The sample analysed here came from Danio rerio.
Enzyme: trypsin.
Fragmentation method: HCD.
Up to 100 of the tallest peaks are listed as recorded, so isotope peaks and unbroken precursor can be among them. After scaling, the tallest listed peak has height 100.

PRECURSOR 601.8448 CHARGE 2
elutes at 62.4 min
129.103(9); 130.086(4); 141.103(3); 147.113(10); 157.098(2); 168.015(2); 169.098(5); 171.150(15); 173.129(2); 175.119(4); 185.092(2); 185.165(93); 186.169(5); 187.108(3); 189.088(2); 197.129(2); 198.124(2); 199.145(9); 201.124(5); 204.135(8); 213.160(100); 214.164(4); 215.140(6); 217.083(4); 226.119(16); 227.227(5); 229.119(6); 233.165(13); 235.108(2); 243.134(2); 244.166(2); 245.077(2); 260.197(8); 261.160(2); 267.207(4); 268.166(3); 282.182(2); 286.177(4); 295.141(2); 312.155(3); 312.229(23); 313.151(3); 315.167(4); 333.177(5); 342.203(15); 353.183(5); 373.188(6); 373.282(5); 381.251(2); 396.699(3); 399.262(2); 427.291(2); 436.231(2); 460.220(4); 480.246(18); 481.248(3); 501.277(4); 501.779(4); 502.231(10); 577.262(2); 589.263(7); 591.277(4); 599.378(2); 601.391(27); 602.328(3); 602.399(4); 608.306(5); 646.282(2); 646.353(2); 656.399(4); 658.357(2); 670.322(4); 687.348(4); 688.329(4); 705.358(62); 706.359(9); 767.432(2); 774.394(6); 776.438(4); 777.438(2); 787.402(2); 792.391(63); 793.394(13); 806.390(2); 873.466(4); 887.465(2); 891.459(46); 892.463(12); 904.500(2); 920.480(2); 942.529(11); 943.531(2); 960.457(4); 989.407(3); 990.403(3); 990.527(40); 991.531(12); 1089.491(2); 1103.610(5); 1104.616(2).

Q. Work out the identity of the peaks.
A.
* 147.11 = y1
* 204.14 = y2
* 333.18 = y3
* 480.25 = y4
* 608.31 = y5
* 705.36 = y6
* 353.18 = y6^2
* 792.39 = y7
* 396.70 = y7^2
* 891.46 = y8
* 990.53 = y9
* 1103.61 = y10
* 213.16 = b2
* 312.23 = b3
* 129.10 = y1-18
* 130.09 = y1-17
* 187.11 = y2-17
* 315.17 = y3-18
* 591.28 = y5-17
* 687.35 = y6-18
* 688.33 = y6-17
* 185.17 = a2
* 157.10 = internal SP-28
* 171.15 = internal VV-28
* 185.09 = internal SP
* 198.12 = internal PQ-28
* 199.15 = internal VV
* 226.12 = internal PQ
* 268.17 = internal VVS-18
* 286.18 = internal VVS
* 295.14 = internal SPQ-18
* 313.15 = internal SPQ
* 373.19 = internal PQF
* 399.26 = internal LVVS
* 460.22 = internal SPQF
* 502.23 = internal PQFE
* 186.17 = a2 13C
* 214.16 = b2 13C
* 481.25 = y4 13C
* 706.36 = y6 13C
* 793.39 = y7 13C
* 892.46 = y8 13C
* 991.53 = y9 13C
* 1104.62 = y10 13C

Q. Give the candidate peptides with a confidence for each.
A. VLVVSPQFEGK
Certainty: near certain
Close rivals: nothing close